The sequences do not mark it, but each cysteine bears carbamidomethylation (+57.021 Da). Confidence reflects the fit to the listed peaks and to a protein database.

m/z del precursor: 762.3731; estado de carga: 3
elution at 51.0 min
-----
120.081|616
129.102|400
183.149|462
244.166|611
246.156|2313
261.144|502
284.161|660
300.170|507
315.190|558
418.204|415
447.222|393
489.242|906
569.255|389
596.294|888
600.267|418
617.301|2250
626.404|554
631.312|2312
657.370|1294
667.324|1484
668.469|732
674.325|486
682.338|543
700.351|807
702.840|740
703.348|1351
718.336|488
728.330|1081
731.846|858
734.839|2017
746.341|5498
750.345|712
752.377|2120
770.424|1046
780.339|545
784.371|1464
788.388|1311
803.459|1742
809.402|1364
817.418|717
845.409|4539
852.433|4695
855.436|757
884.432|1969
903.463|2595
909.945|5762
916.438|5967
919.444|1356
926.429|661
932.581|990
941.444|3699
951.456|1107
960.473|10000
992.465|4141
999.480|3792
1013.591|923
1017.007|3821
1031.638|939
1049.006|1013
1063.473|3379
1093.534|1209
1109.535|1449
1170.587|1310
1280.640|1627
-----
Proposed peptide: no confident match

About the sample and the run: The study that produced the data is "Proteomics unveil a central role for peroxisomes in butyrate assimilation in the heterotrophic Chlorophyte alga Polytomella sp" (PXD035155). Sample: Polytomella sp. SAG 198.80. Sample details: strain: SAG 198.80; material: cells; medium: HAP medium with acetate (1 gC/L); time: exponential growth phase. The sample was digested using trypsin. Which instrument? Q Exactive HF.